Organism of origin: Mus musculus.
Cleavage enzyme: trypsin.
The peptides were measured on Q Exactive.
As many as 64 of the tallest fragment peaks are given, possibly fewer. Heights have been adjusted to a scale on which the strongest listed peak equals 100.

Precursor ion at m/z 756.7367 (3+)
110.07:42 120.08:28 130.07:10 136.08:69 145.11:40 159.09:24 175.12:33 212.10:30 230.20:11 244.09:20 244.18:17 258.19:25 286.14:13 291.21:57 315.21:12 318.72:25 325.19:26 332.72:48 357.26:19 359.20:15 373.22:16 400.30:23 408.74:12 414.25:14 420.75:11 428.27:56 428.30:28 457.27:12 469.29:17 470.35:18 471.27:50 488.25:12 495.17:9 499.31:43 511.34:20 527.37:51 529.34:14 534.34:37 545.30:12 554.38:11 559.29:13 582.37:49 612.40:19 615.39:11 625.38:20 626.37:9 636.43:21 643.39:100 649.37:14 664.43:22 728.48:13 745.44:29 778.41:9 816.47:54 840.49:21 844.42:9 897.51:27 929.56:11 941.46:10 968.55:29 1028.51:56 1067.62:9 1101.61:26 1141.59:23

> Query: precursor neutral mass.
(m/z − 1.00728) × 3 = 2267.188 Da.

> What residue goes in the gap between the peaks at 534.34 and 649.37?
The spacing of 115.03 matches aspartate (D), whose residue mass is 115.03.

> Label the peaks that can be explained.
imm. H (110.07) | imm. F (120.08) | imm. Y (136.08) | whole tag (145.11) | imm. W (159.09) | y1 (175.12) | b1 (244.18) | y5²⁺ (325.19) | b5²⁺ (332.72) | b2 (357.26) | b6²⁺ (414.25) | b3 (470.35) | b7²⁺ (471.27) | int SYED (495.17) | b4 (527.37) | y4 (534.34) | a5 (636.43) | y5 (649.37) | b5 (664.43) | y6 (778.41) | y8 (1028.51) | y9 (1141.59)

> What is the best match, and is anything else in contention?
{"(itraq4)-VILGHYNWLSYEDVFIR": "high, 99%"}

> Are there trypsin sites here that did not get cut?
Count: 0.

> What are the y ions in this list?
y1, y4, y5, y6, y8 and y9.